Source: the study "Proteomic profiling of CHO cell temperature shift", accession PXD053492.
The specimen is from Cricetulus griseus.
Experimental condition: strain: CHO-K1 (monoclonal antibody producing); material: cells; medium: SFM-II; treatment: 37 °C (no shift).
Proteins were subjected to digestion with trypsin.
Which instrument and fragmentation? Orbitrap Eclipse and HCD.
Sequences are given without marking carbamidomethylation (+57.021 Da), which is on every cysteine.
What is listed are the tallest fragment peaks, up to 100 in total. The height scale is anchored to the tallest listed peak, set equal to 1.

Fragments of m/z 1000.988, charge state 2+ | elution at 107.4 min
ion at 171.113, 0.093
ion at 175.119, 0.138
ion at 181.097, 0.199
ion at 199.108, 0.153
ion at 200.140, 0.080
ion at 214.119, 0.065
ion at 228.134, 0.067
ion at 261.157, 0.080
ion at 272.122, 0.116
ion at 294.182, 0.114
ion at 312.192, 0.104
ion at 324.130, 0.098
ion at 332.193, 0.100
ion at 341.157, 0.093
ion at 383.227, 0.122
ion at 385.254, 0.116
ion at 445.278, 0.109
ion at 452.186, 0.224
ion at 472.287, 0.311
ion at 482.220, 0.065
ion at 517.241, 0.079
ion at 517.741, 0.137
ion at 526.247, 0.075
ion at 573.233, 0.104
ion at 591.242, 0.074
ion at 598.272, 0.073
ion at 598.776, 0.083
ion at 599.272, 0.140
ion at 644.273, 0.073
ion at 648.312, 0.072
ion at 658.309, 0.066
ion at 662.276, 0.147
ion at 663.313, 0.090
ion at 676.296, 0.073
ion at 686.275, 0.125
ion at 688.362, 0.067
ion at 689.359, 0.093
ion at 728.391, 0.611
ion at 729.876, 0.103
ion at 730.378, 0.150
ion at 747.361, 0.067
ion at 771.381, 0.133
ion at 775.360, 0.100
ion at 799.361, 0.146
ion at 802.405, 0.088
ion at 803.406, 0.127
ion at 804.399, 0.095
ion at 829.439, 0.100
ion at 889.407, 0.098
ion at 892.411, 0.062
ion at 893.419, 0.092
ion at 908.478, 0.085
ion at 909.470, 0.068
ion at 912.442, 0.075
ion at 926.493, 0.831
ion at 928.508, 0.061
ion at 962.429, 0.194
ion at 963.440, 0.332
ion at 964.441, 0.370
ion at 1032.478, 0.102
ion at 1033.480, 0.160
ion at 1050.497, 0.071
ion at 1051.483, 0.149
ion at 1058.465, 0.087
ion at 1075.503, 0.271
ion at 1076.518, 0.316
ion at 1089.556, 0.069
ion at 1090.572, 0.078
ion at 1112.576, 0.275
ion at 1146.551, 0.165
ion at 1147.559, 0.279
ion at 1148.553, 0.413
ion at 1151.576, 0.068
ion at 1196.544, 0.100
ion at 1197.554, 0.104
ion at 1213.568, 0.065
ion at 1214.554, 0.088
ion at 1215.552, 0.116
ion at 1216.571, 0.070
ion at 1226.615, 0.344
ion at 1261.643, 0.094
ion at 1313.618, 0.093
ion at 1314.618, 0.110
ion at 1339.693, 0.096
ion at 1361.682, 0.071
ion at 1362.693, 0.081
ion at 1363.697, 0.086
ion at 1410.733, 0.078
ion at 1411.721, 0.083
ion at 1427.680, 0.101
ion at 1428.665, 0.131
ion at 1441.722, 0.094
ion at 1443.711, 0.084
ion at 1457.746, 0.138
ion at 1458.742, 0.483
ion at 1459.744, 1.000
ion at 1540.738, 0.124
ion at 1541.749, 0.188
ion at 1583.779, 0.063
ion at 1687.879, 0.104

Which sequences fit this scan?
VGDFGDAINWPTPGEIANK (confidence 99%)

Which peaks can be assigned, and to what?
{"y(2)": 261.157, "b(3)": 272.122, "y(3)": 332.193, "y(4)": 445.278, "internal-PTPGE": 482.220, "b(6)-H2O": 573.233, "b(6)": 591.242, "b(7)-H2O": 644.273, "b(7)": 662.276, "y(7)": 728.391, "b(8)": 775.360, "y(8)": 829.439, "b(9)": 889.407, "y(9)-H2O": 908.478, "y(9)-NH3": 909.470, "y(9)": 926.493, "b(10)-NH3": 1058.465, "b(10)": 1075.503, "y(10)": 1112.576, "y(11)": 1226.615, "y(12)": 1339.693, "y(13)": 1410.733, "b(14)": 1427.680}
Probable co-eluting peptide: ADHQPLTEASYVNLPTIALCNTDSPLR [z=3] - y(1) 175.119, b(3) 324.130, y(3) 385.254, b(4) 452.186, y(4) 472.287, y(6) 688.362, y(7) 802.405, b(8) 892.411, y(8) 962.429, y(10) 1146.551, y(13) 1457.746